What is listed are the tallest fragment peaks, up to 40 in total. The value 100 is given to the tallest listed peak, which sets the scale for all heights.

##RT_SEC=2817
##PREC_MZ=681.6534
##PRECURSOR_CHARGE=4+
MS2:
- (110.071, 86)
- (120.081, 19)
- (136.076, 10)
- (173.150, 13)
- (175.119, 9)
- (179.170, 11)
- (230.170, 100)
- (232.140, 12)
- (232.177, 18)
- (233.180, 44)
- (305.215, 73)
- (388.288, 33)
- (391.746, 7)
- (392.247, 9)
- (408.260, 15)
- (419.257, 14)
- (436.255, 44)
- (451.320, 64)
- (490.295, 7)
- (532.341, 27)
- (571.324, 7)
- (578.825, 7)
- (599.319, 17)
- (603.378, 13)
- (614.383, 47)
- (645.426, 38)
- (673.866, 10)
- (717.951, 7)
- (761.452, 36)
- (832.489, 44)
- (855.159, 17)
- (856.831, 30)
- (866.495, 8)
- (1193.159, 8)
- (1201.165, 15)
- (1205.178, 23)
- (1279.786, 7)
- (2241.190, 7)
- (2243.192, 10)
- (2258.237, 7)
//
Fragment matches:
* 451.320 = y1+
* 614.383 = y2+
* 761.452 = y3+
* 832.489 = y4+
* 717.951 = y7++
* 436.255 = b1+
* 599.319 = b2+
* 673.866 = b6++
* 408.260 = a1+
* 571.324 = a2+
* 120.081 = imm. F
* 136.076 = imm. Y
* 305.215 = intact tag
ID: (tmtpro)-MYK(tmtpro)EEGLK(tmtpro)AFYK(tmtpro)
Chance of being right: 99%
Next best: none found
Modified residues: a TMTpro tag on the N-terminus, a TMTpro tag on K3, a TMTpro tag on K8 and a TMTpro tag on K12
Chemical formula: C103[13C]28H207N19[15N]8O31S
Calculated monoisotopic mass: 2722.5874 Da
Matched intensity: 40%
Protein: Solute carrier family 25 member 3 (SLC25A3, Q00325)
Residues: 207-218
Precursor neutral mass: 2722.584 Da
Order not fixed by the main ion series: K3-E5, L7-K8

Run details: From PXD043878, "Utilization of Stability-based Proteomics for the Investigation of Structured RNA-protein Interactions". The specimen is from Homo sapiens. The protease used was trypsin. Measured on Orbitrap Exploris 480 (HCD).